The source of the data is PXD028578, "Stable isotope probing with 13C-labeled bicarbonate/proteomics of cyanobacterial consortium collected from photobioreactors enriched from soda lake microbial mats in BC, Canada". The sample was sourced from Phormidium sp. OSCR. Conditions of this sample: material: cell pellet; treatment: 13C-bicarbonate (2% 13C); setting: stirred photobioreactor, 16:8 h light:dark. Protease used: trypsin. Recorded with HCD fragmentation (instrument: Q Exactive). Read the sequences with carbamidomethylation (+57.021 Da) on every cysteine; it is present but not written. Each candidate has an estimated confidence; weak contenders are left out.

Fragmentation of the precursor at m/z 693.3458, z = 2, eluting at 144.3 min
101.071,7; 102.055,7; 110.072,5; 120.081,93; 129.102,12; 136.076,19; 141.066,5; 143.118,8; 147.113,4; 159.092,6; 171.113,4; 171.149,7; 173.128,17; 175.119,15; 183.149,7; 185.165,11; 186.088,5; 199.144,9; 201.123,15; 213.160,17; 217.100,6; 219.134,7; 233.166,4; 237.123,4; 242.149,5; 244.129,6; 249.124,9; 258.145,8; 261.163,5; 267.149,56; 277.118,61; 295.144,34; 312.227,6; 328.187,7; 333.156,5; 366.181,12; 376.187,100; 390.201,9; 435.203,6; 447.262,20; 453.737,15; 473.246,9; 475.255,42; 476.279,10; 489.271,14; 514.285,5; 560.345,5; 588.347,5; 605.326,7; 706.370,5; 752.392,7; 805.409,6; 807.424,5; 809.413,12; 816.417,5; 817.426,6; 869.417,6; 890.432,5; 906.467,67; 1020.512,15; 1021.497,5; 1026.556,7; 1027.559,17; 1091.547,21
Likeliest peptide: no reliable match